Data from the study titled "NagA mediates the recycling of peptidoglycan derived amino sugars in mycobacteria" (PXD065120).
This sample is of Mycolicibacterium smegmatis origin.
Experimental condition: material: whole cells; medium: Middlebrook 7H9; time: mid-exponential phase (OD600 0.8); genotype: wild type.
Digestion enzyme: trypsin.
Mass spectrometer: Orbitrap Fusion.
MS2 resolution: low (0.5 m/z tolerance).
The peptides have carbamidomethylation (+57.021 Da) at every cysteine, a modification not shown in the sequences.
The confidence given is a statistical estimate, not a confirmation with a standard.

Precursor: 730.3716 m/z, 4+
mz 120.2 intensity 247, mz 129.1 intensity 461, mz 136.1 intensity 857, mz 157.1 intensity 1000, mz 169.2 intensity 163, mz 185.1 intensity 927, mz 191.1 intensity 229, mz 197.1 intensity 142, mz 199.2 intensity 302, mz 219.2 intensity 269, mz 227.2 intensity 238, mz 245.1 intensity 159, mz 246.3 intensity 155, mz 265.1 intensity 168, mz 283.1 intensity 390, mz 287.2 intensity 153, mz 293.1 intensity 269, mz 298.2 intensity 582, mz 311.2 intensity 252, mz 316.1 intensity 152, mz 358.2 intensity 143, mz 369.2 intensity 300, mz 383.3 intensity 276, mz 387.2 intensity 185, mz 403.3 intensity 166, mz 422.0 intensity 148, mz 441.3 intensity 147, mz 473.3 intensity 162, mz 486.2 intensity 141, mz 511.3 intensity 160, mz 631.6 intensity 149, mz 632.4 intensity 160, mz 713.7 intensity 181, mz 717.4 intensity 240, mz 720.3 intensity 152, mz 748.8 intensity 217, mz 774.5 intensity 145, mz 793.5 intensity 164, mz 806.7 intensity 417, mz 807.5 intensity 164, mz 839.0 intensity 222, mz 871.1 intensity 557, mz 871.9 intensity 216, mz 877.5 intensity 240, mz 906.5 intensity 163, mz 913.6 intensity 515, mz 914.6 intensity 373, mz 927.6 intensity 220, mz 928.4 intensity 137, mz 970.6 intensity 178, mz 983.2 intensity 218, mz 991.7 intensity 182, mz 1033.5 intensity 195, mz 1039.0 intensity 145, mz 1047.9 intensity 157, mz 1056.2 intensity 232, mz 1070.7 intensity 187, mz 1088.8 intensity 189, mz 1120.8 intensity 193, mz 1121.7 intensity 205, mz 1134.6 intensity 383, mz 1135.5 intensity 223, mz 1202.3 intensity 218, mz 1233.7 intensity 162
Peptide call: ALIAFYEEQIEDAYKTGVM(ox)FSLHVK
Chance of being right: 99%
Alternative assignments: none found
Elemental formula: C135H204N30O40S | Precursor mass error: +0.0 ppm | Backbone bonds with an ion: 16 of 24 | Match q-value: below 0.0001 | Species: Mycolicibacterium smegmatis
Peak labels:
mz 120.2 intensity 247 (immonium F), mz 129.1 intensity 461 (y1-H2O), mz 136.1 intensity 857 (immonium Y), mz 157.1 intensity 1000 (a2), mz 169.2 intensity 163 (?), mz 185.1 intensity 927 (b2), mz 191.1 intensity 229 (?), mz 197.1 intensity 142 (?), mz 199.2 intensity 302 (?), mz 219.2 intensity 269 (?), mz 227.2 intensity 238 (?), mz 245.1 intensity 159 (?), mz 246.3 intensity 155 (?), mz 265.1 intensity 168 (?), mz 283.1 intensity 390 (?), mz 287.2 intensity 153 (?), mz 293.1 intensity 269 (?), mz 298.2 intensity 582 (b3), mz 311.2 intensity 252 (?), mz 316.1 intensity 152 (?), mz 358.2 intensity 143 (?), mz 369.2 intensity 300 (b4), mz 383.3 intensity 276 (y3), mz 387.2 intensity 185 (?), mz 403.3 intensity 166 (?), mz 422.0 intensity 148 (?), mz 441.3 intensity 147 (?), mz 473.3 intensity 162 (?), mz 486.2 intensity 141 (?), mz 511.3 intensity 160 (?), mz 631.6 intensity 149 (?), mz 632.4 intensity 160 (?), mz 713.7 intensity 181 (y12^2), mz 717.4 intensity 240 (?), mz 720.3 intensity 152 (?), mz 748.8 intensity 217 (y13^2), mz 774.5 intensity 145 (?), mz 793.5 intensity 164 (?), mz 806.7 intensity 417 (y14^2), mz 807.5 intensity 164 (?), mz 839.0 intensity 222 (?), mz 871.1 intensity 557 (y15^2), mz 871.9 intensity 216 (?), mz 877.5 intensity 240 (y7), mz 906.5 intensity 163 (?), mz 913.6 intensity 515 (?), mz 914.6 intensity 373 (?), mz 927.6 intensity 220 (y16^2), mz 928.4 intensity 137 (?), mz 970.6 intensity 178 (?), mz 983.2 intensity 218 (?), mz 991.7 intensity 182 (y17^2), mz 1033.5 intensity 195 (y9), mz 1039.0 intensity 145 (?), mz 1047.9 intensity 157 (?), mz 1056.2 intensity 232 (y18^2), mz 1070.7 intensity 187 (?), mz 1088.8 intensity 189 (?), mz 1120.8 intensity 193 (y19^2), mz 1121.7 intensity 205 (?), mz 1134.6 intensity 383 (y10), mz 1135.5 intensity 223 (y10 iso1), mz 1202.3 intensity 218 (y20^2), mz 1233.7 intensity 162 (?)